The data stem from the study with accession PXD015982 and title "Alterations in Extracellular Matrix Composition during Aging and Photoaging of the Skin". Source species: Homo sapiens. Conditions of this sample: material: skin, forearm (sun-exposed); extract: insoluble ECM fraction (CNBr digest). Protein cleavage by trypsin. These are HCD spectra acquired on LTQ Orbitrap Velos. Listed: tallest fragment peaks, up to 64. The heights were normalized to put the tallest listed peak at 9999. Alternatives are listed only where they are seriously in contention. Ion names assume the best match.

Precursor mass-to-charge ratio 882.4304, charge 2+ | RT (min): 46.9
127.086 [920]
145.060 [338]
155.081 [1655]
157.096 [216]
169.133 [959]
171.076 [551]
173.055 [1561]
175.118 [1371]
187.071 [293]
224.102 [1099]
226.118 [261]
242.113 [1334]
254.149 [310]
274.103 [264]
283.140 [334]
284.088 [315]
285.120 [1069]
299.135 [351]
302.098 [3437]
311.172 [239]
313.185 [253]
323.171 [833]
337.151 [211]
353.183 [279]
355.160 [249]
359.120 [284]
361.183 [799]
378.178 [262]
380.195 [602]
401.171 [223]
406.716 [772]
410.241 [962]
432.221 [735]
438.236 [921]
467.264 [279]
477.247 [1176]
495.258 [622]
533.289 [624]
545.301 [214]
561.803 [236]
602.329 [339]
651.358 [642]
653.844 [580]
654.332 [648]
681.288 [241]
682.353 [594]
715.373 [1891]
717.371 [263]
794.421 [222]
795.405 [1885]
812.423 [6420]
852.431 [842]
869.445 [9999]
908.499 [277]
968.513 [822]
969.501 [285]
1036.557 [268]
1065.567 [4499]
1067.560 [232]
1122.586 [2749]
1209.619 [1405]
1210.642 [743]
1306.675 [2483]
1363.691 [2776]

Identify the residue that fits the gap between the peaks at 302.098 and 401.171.
Difference 99.073, in line with valine (V) (residue mass 99.068).

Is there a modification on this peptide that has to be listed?
Yes. Modification list: oxidation on P13.

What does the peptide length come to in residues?
Length: 19 residues.

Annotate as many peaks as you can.
127.086 internal GP-CO; 145.060 a2; 155.081 internal GP; 157.096 internal VG; 171.076 internal P[Oxidation]G; 173.055 b2; 175.118 y1; 187.071 internal GE; 224.102 internal GPS-H2O; 242.113 internal GPS; 254.149 internal VGP; 274.103 a3; 284.088 b3-H2O; 299.135 internal GPSG; 302.098 b3; 311.172 internal GPVG; 361.183 y3; 401.171 b4; 432.221 y4; 438.236 internal PSGPV; 495.258 internal PSGPVG; 533.289 y11(2+); 545.301 y5; 561.803 y12(2+); 602.329 y6; 653.844 y14(2+); 681.288 b8-H2O; 682.353 y15(2+); 715.373 y7; 794.421 y8-H2O; 795.405 y8-NH3; 812.423 y8; 852.431 y9-NH3; 869.445 y9; 968.513 y10; 1065.567 y11; 1122.586 y12; 1209.619 y13; 1306.675 y14; 1363.691 y15

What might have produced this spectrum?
{"DGEVGPSGPVGPP[Oxidation]GLAGER": "90%"}

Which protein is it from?
Collagen alpha-2(V) chain (COL5A2, P05997), residues 647 to 665.

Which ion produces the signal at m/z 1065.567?
m/z 1065.567 corresponds to y11, i.e. the last 11 residues (PVGPPGLAGER), charge 1+.